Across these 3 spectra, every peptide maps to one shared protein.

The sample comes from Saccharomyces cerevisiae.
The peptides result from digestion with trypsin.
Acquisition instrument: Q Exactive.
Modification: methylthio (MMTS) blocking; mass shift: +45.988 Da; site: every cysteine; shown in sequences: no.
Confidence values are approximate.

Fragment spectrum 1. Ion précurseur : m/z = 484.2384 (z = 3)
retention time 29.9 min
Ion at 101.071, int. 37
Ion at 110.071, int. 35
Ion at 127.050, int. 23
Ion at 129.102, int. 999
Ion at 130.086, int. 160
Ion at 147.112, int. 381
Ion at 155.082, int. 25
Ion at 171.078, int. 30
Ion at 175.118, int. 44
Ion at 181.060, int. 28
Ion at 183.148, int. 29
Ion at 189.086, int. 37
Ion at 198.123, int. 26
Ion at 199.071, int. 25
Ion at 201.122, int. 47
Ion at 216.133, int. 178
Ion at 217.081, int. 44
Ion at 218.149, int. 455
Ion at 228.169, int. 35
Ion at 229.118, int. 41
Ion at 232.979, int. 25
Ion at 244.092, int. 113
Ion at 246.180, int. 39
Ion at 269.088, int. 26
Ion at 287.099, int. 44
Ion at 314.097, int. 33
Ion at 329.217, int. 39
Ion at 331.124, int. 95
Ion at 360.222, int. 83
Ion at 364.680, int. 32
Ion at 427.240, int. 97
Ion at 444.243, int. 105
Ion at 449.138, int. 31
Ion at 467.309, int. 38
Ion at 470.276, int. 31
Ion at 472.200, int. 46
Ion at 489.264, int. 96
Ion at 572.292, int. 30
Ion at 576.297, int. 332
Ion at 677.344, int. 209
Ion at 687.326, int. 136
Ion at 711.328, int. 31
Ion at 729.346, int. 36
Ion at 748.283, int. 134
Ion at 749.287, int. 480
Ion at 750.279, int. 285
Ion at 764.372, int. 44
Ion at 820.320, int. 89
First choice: SKLDQDSTSENVK - 99%
What each peak is:
imm. Q 101.071
y1-H2O 129.102
y1-NH3 130.086
y1 147.112
b2-H2O 198.123
b2 216.133
y2-H2O 228.169
y2 246.180
b3 329.217
int(QDS) 331.124
y3 360.222
b4 444.243
int(LDQD) 472.200
y4 489.264
y5 576.297
y6 677.344
b6 687.326
y7 764.372

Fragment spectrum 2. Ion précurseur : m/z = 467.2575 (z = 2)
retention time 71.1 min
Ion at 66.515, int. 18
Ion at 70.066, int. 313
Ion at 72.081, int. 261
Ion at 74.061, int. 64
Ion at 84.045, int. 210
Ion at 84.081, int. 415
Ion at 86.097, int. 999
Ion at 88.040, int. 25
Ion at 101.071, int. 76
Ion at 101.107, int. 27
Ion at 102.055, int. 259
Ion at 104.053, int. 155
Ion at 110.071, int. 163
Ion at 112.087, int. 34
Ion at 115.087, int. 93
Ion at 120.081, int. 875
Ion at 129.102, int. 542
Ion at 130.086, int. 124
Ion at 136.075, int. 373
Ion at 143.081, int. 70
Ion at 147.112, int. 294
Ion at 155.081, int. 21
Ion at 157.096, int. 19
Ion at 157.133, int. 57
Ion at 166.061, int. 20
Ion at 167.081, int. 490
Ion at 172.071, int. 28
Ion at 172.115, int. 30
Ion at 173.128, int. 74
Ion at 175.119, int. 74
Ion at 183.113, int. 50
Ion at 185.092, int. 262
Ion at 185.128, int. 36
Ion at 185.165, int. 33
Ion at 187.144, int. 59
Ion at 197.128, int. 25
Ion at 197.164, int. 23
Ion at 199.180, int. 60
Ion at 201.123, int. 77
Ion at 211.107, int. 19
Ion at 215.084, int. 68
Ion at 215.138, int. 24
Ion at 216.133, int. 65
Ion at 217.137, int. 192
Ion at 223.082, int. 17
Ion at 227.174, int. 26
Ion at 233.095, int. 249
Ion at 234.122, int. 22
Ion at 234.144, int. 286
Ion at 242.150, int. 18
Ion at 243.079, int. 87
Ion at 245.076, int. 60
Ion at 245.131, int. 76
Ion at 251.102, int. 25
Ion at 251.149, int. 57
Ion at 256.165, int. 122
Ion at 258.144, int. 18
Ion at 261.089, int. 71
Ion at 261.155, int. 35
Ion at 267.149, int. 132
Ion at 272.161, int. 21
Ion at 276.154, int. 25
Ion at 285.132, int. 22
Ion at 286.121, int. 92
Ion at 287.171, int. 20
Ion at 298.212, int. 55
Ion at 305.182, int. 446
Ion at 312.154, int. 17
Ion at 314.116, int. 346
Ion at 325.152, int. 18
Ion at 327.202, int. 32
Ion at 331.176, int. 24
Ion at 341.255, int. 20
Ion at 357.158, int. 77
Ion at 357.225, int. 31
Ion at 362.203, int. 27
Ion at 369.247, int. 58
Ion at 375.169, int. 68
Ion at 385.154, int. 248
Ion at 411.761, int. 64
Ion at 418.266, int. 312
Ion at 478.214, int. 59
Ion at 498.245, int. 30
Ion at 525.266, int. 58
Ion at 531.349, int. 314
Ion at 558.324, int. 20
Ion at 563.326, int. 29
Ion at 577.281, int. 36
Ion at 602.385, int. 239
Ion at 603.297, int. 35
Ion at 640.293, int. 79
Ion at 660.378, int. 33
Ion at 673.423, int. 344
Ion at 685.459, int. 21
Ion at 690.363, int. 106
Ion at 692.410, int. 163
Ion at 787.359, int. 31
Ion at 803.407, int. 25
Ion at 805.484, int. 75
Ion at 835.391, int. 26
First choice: EMAALIASK - 99%
What each peak is:
imm. E-H2O 84.045
imm. K-NH3 84.081
imm. L/I 86.097
imm. K 101.107
a1 102.055
imm. M 104.053
int(AA-CO) 115.087
y1-H2O 129.102
y1-NH3 130.086
int(AA) 143.081
y1 147.112
int(AL-CO) 157.133
int(AL) 185.128
int(LI-CO) 199.180
y4-NH3 2+ 201.123
y2-H2O 216.133
int(LI) 227.174
a2 233.095
y2 234.144
b2-H2O 243.079
int(AAL) 256.165
b2 261.089
int(IAS) 272.161
y3-H2O 287.171
int(ALI) 298.212
y3 305.182
b3-H2O 314.116
int(AALI) 369.247
b4-H2O 385.154
y4 418.266
y5 531.349
y6 602.385
y7 673.423

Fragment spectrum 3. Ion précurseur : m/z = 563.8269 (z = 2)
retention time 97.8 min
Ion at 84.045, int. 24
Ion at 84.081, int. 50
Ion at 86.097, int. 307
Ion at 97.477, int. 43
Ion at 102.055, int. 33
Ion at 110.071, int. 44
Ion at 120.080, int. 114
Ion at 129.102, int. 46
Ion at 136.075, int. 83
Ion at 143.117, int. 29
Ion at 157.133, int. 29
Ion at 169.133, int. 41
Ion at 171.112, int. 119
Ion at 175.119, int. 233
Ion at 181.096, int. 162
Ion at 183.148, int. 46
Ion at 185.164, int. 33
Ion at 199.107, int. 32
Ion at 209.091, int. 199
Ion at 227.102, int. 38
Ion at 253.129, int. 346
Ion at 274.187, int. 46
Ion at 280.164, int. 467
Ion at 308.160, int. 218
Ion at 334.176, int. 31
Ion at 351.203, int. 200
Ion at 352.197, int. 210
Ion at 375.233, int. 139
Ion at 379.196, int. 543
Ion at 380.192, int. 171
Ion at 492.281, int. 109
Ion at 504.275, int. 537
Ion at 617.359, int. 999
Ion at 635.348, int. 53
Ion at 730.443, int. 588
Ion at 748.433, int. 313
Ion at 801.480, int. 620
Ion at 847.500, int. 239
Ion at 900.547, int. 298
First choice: EPVALIETVR - 99%
What each peak is:
imm. E-H2O 84.045
imm. L/I 86.097
a1 102.055
int(VA-CO) 143.117
int(VA) 171.112
y1 175.119
a2 199.107
b2-H2O 209.091
b2 227.102
y2 274.187
b3-H2O 308.160
y3 375.233
b4-H2O 379.196
b5-H2O 492.281
y4 504.275
y5 617.359
y6 730.443
y7 801.480
y8 900.547

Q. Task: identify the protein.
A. 26S proteasome regulatory subunit RPN2 (RPN2, P32565).

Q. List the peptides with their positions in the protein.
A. EMAALIASK (59-67), SKLDQDSTSENVK (172-184), EPVALIETVR (912-921).

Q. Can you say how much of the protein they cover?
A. covered=32; length=945 residues; coverage=3%